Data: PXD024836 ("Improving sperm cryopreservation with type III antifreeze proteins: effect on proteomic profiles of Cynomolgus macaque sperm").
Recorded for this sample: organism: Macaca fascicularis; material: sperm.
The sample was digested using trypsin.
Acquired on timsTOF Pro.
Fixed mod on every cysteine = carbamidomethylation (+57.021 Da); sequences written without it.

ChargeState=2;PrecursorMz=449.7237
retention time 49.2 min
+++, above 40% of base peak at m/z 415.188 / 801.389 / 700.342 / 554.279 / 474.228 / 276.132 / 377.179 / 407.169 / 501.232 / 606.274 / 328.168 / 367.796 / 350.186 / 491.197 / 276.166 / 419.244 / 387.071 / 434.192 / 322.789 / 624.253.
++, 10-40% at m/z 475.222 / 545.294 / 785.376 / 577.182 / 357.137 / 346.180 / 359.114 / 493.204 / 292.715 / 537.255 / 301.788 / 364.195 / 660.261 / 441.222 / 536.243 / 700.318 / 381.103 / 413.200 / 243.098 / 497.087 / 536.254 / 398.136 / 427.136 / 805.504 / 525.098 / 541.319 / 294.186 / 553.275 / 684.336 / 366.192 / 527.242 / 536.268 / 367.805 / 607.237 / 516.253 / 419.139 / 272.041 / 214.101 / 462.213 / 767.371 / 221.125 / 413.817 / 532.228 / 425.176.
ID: PTFQMFK (98%)
Elemental formula: C43H63N9O10S
Mass error: -10.0 ppm
Share of listed intensity explained: 18%
Assignments: y6 = 801.39 | y5 = 700.34 | b4 = 474.23 | b3-H2O = 328.17 | y2-H2O = 276.17 | b3 = 346.18 | y4-NH3 = 536.25 | y4 = 553.28